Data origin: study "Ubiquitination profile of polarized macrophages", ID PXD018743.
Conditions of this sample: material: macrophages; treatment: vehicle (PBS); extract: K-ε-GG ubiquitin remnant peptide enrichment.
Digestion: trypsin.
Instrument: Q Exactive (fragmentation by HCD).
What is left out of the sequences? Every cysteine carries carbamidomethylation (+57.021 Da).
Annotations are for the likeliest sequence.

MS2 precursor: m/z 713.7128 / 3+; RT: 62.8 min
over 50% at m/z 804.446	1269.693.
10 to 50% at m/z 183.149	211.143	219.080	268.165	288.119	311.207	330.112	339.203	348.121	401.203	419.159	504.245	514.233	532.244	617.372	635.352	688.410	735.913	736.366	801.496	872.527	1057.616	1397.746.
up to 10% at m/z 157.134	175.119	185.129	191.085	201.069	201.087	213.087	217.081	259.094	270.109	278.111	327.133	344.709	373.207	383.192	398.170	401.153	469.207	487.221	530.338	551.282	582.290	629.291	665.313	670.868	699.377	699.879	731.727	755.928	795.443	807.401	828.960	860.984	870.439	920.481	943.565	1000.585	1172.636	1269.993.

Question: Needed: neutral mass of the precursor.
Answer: The m/z less the proton mass (1.00728), all multiplied by 3, is 2138.117 Da.

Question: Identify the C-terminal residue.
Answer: The residue is arginine (R).

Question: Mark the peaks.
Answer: 175.119 [y1] | 530.338 [y3] | 617.372 [y4] | 688.410 [y5] | 344.709 [y5²⁺] | 801.496 [y6] | 872.527 [y7] | 943.565 [y8] | 1000.585 [y9] | 1057.616 [y10] | 1172.636 [y11] | 1269.693 [y12] | 635.352 [y12²⁺] | 670.868 [y13²⁺] | 1397.746 [y14] | 699.377 [y14²⁺] | 755.928 [y15²⁺] | 804.446 [y16²⁺] | 860.984 [y17²⁺] | 219.080 [b2] | 348.121 [b3] | 419.159 [b4] | 532.244 [b5] | 629.291 [b6] | 870.439 [b9] | 795.443 [y16-H2O²⁺] | 201.069 [b2-H2O] | 330.112 [b3-H2O] | 401.153 [b4-H2O] | 514.233 [b5-H2O] | 191.085 [a2] | 504.245 [a5] | 157.134 [internal AL-CO] | 183.149 [internal LP-CO] | 185.129 [internal AL] | 201.087 [internal EA] | 211.143 [internal LP] | 213.087 [internal PD] | 217.081 [internal SE] | 268.165 [internal PLG] | 270.109 [internal PDG] | 288.119 [internal SEA] | 339.203 [internal PLGA] | 398.170 [internal PDGGA] | 401.203 [internal SEAL] | 469.207 [internal PDGGAA] | 551.282 [internal PLGAPD] | 699.879 [y14²⁺ 13C]

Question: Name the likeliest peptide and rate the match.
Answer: MSEALPLGAPDGGAALASK(gg)LR
How sure: secure

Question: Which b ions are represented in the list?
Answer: b2, b3, b4, b5, b6 and b9.